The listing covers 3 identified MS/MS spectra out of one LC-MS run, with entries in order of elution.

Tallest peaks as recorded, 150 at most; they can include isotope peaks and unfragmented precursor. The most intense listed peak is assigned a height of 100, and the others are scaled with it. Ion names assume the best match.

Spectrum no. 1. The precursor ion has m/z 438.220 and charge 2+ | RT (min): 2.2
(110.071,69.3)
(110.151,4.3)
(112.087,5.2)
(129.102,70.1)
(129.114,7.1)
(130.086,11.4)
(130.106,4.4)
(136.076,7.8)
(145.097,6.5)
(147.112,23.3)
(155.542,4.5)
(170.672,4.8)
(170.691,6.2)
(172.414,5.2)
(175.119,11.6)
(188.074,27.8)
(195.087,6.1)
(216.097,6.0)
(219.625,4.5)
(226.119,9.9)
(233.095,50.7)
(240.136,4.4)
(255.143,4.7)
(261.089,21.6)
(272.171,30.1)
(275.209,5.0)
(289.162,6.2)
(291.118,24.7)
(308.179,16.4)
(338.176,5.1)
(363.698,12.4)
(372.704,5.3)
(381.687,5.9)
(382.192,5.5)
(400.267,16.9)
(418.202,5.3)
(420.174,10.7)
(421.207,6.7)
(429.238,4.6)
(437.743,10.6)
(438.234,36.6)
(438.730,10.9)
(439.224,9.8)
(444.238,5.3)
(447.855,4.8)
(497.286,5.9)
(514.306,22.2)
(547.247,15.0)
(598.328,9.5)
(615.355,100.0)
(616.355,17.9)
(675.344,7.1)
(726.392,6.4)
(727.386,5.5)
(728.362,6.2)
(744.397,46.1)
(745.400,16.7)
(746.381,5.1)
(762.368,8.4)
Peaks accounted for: 615.355 y5 | 233.095 a2 | 744.397 y6 | 272.171 y2 | 514.306 y4 | 261.089 b2 | 616.355 y5 iso1 | 400.267 y3 | 745.400 y6 iso1 | 308.179 y5²⁺ | 363.698 y6-H2O²⁺ | 175.119 y1 | 598.328 y5-NH3 | 129.114 Imm-R | 726.392 y6-H2O | 216.097 int TN | 497.286 y4-NH3 | 372.704 y6²⁺ | 112.087 Imm-R-NH3 | 255.143 y2-NH3
Peptide call: METNKPR
Confidence in the match: probable
Bond coverage: 6 of 6 | Order not shown by the fragments: none

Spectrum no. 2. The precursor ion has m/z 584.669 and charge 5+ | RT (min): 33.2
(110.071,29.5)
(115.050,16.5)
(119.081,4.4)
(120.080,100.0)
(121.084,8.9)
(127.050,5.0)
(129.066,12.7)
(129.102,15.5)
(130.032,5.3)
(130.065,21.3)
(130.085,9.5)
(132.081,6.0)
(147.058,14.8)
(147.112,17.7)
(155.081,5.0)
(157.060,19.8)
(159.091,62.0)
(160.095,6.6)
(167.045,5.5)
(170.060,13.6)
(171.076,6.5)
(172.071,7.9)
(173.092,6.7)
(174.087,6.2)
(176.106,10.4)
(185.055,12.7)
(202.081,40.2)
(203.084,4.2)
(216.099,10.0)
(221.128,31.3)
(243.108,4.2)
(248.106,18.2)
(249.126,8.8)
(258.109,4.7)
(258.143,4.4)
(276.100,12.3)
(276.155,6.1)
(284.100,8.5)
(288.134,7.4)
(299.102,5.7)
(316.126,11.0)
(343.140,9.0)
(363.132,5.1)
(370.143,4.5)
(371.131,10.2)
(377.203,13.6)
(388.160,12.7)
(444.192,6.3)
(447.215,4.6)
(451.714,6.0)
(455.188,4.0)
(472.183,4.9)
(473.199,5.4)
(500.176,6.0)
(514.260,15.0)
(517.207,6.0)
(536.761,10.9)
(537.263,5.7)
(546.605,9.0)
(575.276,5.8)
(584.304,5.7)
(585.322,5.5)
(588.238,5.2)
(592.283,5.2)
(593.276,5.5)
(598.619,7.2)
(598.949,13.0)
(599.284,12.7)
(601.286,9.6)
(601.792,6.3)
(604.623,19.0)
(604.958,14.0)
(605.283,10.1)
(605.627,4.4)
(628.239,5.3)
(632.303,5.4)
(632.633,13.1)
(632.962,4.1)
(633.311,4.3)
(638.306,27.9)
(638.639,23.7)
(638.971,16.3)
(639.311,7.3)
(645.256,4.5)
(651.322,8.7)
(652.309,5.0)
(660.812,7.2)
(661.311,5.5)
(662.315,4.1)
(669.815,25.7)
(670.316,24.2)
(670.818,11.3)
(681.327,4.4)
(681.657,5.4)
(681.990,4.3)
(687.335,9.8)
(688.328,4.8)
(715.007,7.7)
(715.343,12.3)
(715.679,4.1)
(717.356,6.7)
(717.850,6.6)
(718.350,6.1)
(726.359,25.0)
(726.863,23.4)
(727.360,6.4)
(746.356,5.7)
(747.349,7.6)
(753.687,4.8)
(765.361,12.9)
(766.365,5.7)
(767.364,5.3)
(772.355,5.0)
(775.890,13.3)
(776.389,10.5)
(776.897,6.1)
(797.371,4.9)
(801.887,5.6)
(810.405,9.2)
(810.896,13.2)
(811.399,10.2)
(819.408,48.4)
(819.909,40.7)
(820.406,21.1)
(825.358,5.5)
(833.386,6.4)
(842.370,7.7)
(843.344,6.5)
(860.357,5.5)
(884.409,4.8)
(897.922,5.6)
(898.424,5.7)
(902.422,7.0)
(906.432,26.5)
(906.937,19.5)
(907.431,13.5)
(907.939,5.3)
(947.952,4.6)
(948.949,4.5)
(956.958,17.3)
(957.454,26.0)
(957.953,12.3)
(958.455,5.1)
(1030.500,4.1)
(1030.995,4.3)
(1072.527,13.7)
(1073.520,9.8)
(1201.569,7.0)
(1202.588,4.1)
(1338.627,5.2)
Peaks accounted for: 120.080 Imm-F | 159.091 Imm-W | 819.408 y14²⁺ | 819.909 y14²⁺ iso1 | 202.081 b2 | 110.071 Imm-H | 638.306 y16³⁺ | 906.432 y15²⁺ | 957.454 y16²⁺ iso1 | 669.815 y11²⁺ | 726.359 y12²⁺ | 670.316 y11²⁺ iso1 | 638.639 y16³⁺ iso1 | 726.863 y12²⁺ iso1 | 820.406 y14²⁺ iso2 | 906.937 y15²⁺ iso1 | 604.623 y15³⁺ | 248.106 int TC[+71.0371]-CO | 147.112 y1 | 956.958 y16²⁺ | 638.971 y16³⁺ iso2 | 129.102 y1-H2O | 514.260 y4 | 604.958 y15³⁺ iso1 | 1072.527 y9 | 377.203 y3 | 907.431 y15²⁺ iso2 | 775.890 y13²⁺ | 810.896 y14-NH3²⁺ | 765.361 y6 | 185.055 b2-NH3 | 388.160 b3 | 129.066 int AG | 957.953 y16²⁺ iso2 | 276.100 int TC[+71.0371] | 670.818 y11²⁺ iso2 | 316.126 int WE | 536.761 y9²⁺ | 776.389 y13²⁺ iso1 | 811.399 y14-NH3²⁺ iso1 | 371.131 b3-NH3 | 216.099 int NT | 687.335 y17³⁺ | 601.286 y10²⁺ | 130.085 y1-NH3 | 810.405 y14-H2O²⁺ | 546.605 y14³⁺ | 121.084 Imm-F iso1 | 651.322 y5 | 172.071 int GN | 747.349 y6-H2O | 288.134 int WE-CO | 639.311 y16³⁺ iso3 | 660.812 y11-H2O²⁺ | 1201.569 y10 | 902.422 y7 | 717.356 y12-H2O²⁺ | 160.095 Imm-W iso1 | 727.360 y12²⁺ iso2 | 601.792 y10²⁺ iso1 | 174.087 a2 | 276.155 y2 | 776.897 y13²⁺ iso2 | 517.207 b4 | 500.176 b4-NH3 | 451.714 y7²⁺ | 898.424 y15-NH3²⁺ iso1 | 766.365 y6 iso1 | 537.263 y9²⁺ iso1 | 897.922 y15-NH3²⁺ | 661.311 y11-H2O²⁺ iso1 | 860.357 b8 | 628.239 b6-NH3 | 767.364 y6 iso2 | 907.939 y15²⁺ iso3 | 592.283 y10-H2O²⁺ | 1338.627 y11 | 588.238 b5 | 363.132 int TC[+71.0371]S | 958.455 y16²⁺ iso3 | 884.409 y7-H2O | 258.109 int EAG | 947.952 y16-H2O²⁺ | 645.256 b6 | 258.143 y2-H2O | 1030.995 y17²⁺ iso1 | 203.084 b2 iso1 | 243.108 int AGN | 1030.500 y17²⁺
Peptide call: SNWEAGNTFTC[+71.0371]SVLHEGLHNHHTEK
Confidence in the match: probable

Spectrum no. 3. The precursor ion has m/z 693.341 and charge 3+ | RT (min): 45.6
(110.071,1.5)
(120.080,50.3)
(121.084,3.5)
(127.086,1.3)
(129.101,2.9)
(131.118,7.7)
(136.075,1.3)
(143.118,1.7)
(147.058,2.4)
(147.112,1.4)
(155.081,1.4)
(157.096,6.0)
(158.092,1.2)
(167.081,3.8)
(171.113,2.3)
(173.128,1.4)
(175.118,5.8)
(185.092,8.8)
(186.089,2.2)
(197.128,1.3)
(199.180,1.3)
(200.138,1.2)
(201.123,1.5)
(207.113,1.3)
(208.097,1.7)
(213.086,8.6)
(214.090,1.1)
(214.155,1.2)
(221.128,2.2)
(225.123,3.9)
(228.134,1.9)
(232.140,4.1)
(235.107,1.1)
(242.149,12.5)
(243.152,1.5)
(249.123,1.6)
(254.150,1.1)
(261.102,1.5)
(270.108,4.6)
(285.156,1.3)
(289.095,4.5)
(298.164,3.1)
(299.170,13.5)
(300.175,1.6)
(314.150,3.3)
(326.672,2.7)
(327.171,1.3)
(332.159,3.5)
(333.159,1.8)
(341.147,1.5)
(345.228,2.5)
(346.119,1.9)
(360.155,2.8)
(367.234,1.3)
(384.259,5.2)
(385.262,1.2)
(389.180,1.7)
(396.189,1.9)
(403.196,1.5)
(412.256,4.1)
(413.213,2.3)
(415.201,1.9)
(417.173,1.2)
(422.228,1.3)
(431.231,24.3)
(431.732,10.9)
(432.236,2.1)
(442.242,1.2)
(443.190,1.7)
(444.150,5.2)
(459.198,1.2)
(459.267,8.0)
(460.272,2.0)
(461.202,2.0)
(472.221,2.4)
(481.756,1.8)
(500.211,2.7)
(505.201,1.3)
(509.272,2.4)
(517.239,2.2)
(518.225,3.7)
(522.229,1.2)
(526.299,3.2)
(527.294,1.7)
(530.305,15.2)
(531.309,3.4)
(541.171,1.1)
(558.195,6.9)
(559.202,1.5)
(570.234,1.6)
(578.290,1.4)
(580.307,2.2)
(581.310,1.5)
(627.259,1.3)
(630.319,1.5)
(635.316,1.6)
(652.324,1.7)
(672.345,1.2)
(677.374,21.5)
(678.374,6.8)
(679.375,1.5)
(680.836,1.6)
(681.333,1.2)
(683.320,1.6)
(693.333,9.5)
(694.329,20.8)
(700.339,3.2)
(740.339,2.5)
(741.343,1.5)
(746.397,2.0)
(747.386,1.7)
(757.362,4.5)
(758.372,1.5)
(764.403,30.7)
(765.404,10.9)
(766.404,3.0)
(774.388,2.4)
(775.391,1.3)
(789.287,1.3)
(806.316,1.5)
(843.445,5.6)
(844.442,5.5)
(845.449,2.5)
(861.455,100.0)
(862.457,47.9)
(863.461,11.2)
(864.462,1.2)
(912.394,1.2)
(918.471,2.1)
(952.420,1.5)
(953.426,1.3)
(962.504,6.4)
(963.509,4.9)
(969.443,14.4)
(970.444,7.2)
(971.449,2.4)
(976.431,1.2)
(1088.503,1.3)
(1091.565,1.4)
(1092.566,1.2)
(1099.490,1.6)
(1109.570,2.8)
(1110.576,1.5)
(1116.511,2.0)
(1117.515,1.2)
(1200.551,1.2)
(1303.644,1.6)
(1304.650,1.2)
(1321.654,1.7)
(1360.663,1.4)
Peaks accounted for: 861.455 y8 | 120.080 Imm-F | 862.457 y8 iso1 | 764.403 y7 | 431.231 y8²⁺ | 677.374 y6 | 530.305 y5 | 969.443 b9 | 299.170 b3 | 242.149 b2 | 863.461 y8 iso2 | 431.732 y8²⁺ iso1 | 765.404 y7 iso1 | 185.092 int PS | 213.086 int PD | 459.267 y4 | 970.444 b9 iso1 | 678.374 y6 iso1 | 962.504 y9 | 157.096 int PS-CO | 175.118 y1 | 843.445 y8-H2O | 844.442 y8-H2O iso1 | 384.259 a4 | 963.509 y9 iso1 | 270.108 int GPD | 757.362 b7 | 289.095 int NC[+71.0371] | 412.256 b4 | 232.140 y2 | 225.123 b2-NH3 | 167.081 int PS-H2O | 332.159 int PSF | 121.084 Imm-F iso1 | 531.309 y5 iso1 | 314.150 int PSF-H2O | 526.299 b5 | 700.339 b6 | 766.404 y7 iso2 | 1109.570 y10 | 360.155 int PDF | 345.228 y3 | 845.449 y8-H2O iso2 | 740.339 b7-NH3 | 509.272 b5-NH3 | 971.449 b9 iso2 | 171.113 int GI | 413.213 int QGIN | 517.239 int PSFAN | 221.128 int FT-CO | 432.236 y8²⁺ iso2 | 461.202 int PDFT | 460.272 y4 iso1 | 746.397 y7-H2O | 1116.511 b10 | 228.134 int IN | 346.119 int NC[+71.0371]G | 481.756 y9²⁺ | 333.159 int PSF iso1 | 1321.654 y12 | 143.118 int GI-CO | 652.324 y12-H2O²⁺ | 300.175 b3 iso1 | 249.123 int FT | 680.836 y13-H2O²⁺ | 1303.644 y12-H2O | 1099.490 b10-NH3 | 683.320 b6-NH3 | 741.343 b7-NH3 iso1 | 952.420 b9-NH3 | 1110.576 y10 iso1 | 630.319 int PSFANL | 758.372 b7 iso1 | 403.196 int PSFA | 261.102 int NC[+71.0371]-CO | 679.375 y6 iso2 | 243.152 b2 iso1 | 155.081 int GP | 1091.565 y10-H2O | 1360.663 y13-H2O | 207.113 int SF-CO | 127.086 int GP-CO | 285.156 int GIN | 422.228 y8-H2O²⁺ | 953.426 b9-NH3 iso1 | 459.198 int GINC[+71.0371] | 864.462 y8 iso3 | 672.345 a6 | 158.092 y1-NH3 | 681.333 y13-H2O²⁺ iso1 | 442.242 y4-NH3 | 214.155 a2 | 417.173 int GPDF | 1304.650 y12-H2O iso1 | 200.138 int IN-CO | 385.262 a4 iso1 | 1117.515 b10 iso1 | 1092.566 y10-H2O iso1 | 235.107 int SF | 214.090 int PD iso1
Peptide call: LQGINC[+71.0371]GPDFTPSFANLGR
Confidence in the match: probable

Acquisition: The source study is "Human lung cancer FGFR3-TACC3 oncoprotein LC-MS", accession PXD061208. Source organism: Homo sapiens. Sample details: strain: A549; material: cell lysate immunoprecipitate; genotype: FGFR3 overexpression; extract: anti-FLAG immunoprecipitation. Protease for the digest: trypsin. Spectra from Orbitrap Exploris 480, fragmentation method HCD.